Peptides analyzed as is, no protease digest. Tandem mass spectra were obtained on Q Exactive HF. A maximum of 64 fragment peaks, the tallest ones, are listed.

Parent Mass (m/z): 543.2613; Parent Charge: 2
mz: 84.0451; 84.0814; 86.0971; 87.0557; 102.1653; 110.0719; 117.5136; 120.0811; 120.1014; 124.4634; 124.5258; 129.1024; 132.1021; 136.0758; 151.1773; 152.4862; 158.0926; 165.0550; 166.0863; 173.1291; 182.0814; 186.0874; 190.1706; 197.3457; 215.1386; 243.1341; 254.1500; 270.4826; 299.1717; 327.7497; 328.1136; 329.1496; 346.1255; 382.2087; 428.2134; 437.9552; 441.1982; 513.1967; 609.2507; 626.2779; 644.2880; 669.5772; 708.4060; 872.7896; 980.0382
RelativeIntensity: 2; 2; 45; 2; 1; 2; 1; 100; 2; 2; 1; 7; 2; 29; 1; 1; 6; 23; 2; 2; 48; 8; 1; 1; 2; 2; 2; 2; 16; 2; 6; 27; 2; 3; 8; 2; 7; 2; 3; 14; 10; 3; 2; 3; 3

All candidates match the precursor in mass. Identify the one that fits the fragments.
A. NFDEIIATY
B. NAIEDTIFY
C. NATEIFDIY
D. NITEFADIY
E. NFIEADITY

B, peptide NAIEDTIFY. Matched b and y ion counts: 1 for A, 6 for B, 2 for C, 1 for D and 1 for E.

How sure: 99%
Marked peaks:
84.0451	imm. E-H2O
86.0971	imm. L/I
87.0557	a1+
120.0811	imm. F
136.0758	imm. Y
158.0926	a2+
182.0814	y1+
186.0874	b2+
215.1386	internal-TI
243.1341	internal-IE
299.1717	b3+
328.1136	internal-EDT-H2O
329.1496	y2+
346.1255	internal-EDT
428.2134	b4+
626.2779	b6-H2O+
644.2880	b6+